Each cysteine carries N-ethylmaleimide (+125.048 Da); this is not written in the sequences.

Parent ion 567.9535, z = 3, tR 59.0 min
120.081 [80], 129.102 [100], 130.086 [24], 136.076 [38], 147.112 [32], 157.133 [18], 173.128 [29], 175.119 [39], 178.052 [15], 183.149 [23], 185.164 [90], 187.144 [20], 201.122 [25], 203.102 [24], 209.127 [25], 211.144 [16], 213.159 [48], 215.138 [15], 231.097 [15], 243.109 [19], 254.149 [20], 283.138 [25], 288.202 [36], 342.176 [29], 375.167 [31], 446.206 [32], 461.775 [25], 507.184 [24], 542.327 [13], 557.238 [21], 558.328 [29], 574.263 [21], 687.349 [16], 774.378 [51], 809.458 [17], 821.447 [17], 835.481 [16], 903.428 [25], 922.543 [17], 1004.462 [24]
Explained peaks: 147.112 is y1+, 375.167 is y2+, 446.206 is y3+, 574.263 is y4+, 687.349 is y5+, 774.378 is y6+, 903.428 is y7+, 1004.462 is y8+, 342.176 is b3+, 129.102 is y1-H2O+, 130.086 is y1-NH3+, 557.238 is y4-NH3+
Proposed peptide: VNQIGSVTESLQACK [0.50]; alternatively VNQIGSVTESIQACK [0.50]
The sequence fits with Ile and with Leu.

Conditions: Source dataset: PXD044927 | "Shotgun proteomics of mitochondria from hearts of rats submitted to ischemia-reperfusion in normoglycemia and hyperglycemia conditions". The sample was prepared from Rattus norvegicus. Recorded for this sample: material: cardiac mitochondria; treatment: ex vivo ischemia-reperfusion; medium: hyperglycemic Krebs-Henseleit buffer. The sample was digested using trypsin. The spectra were recorded on Q Exactive HF.